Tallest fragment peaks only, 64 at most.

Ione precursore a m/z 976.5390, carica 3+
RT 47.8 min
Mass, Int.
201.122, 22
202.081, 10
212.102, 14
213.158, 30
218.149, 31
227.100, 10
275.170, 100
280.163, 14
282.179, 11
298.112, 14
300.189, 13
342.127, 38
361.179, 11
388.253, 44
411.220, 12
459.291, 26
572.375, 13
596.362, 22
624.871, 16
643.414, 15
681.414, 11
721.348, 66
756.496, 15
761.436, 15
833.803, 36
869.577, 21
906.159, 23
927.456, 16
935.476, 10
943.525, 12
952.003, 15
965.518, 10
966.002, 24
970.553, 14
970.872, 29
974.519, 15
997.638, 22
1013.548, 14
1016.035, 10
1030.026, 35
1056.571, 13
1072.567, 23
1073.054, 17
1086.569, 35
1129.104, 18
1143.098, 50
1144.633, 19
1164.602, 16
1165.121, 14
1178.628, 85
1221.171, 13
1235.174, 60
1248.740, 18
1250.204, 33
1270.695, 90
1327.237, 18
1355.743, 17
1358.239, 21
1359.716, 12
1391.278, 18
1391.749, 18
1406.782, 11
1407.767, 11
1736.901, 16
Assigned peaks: 218.149 y2, 275.170 y3, 388.253 y4, 459.291 y5, 572.375 y6, 643.414 y7, 756.496 y8, 869.577 y9, 997.638 y10, 596.362 y11^2+, 1248.740 y12, 624.871 y12^2+, 681.414 y13^2+, 761.436 y14^2+, 1250.204 y23^2+, 1358.239 y25^2+, 943.525 y26^3+, 213.158 b2, 300.189 b3, 1406.782 b13, 1736.901 b16, 966.002 b17^2+, 1030.026 b18^2+, 1086.569 b19^2+, 1143.098 b20^2+, 1178.628 b21^2+, 1235.174 b22^2+, 1270.695 b23^2+, 1327.237 b24^2+, 1355.743 b25^2+, 1391.278 b26^2+, 201.122 y2-NH3, 282.179 b3-H2O, 411.220 b4-H2O, 1072.567 b10-NH3, 970.553 prec-H2O^3+, 970.872 prec-NH3^3+, 212.102 PN internal, 227.100 EP internal
Top candidate: VLSEPNPRPVFGIC[Carbamidomethyl]LGH[Carbamidomethyl]QLLALAIGAK (probable, 90%)
PTMs: carbamidomethylation on C14 and carbamidomethylation on H17
Molecular formula: C133H219N37O35S
Calculated mass: 2926.6215 Da
Precursor error: -9.0 ppm
Matched intensity: 70%
Bond coverage: 18 of 26
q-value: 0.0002
Species: Homo sapiens
Observed mass: 2926.595 Da

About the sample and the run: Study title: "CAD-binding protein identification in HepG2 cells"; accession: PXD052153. Sample: Homo sapiens. Sample details: strain: HepG2; material: cell lysate; genotype: stable expression of FLAG-tagged CAD; treatment: pull-down with bait FLAG-CAD; extract: anti-FLAG M2 affinity purification, on-bead tryptic digest. The digesting enzyme was trypsin. The instrument was Q Exactive, and the fragmentation method was HCD.